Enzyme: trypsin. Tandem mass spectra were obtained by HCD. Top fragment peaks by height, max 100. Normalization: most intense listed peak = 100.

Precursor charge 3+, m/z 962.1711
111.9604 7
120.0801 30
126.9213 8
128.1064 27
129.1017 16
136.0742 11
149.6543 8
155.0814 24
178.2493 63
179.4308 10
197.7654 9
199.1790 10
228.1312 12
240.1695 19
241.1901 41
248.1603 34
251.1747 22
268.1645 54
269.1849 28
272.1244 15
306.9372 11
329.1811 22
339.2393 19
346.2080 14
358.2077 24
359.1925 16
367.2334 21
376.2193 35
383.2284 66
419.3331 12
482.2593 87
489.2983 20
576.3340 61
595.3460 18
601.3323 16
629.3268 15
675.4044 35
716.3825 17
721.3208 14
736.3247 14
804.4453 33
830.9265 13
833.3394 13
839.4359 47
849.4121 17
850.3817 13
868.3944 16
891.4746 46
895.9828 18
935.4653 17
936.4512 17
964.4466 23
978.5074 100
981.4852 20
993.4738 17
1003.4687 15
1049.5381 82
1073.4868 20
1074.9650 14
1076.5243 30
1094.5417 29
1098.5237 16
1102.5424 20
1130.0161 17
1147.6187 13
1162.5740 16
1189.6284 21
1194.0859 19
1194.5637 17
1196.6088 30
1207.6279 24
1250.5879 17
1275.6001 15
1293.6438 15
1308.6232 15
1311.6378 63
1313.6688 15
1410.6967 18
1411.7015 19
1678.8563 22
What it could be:
1) GGLTYNDFLILPGLVDFASSEVSLQTK (very strong, 99%)
Theoretical neutral mass: 2883.4906 Da
Share of listed intensity explained: 60%
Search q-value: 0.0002
Order not shown by the fragments: G1-L3, Y5-D7, P12-L14, T26-K27
What each peak is:
120.0801  imm. F
129.1017  y1-H2O
136.0742  imm. Y
155.0814  int. PG
228.1312  b3
248.1603  y2
268.1645  int. LPG
329.1811  b4
358.2077  y3-H2O
359.1925  y3-NH3
367.2334  int. PGLV
376.2193  y3
482.2593  int. PGLVD
489.2983  y4
576.3340  y5
629.3268  int. PGLVDF
675.4044  y6
721.3208  b7
804.4453  y7
830.9265  y16-NH3 2+
839.4359  y16 2+
850.3817  b8-H2O
868.3944  b8
891.4746  y8
895.9828  y17 2+
964.4466  b9-NH3
978.5074  y9
981.4852  b9
1049.5381  y10
1076.5243  b10-H2O
1094.5417  b10
1189.6284  b11-H2O
1196.6088  y11
1207.6279  b11
1293.6438  y12-H2O
1311.6378  y12
1410.6967  y13
1411.7015  y13 M+1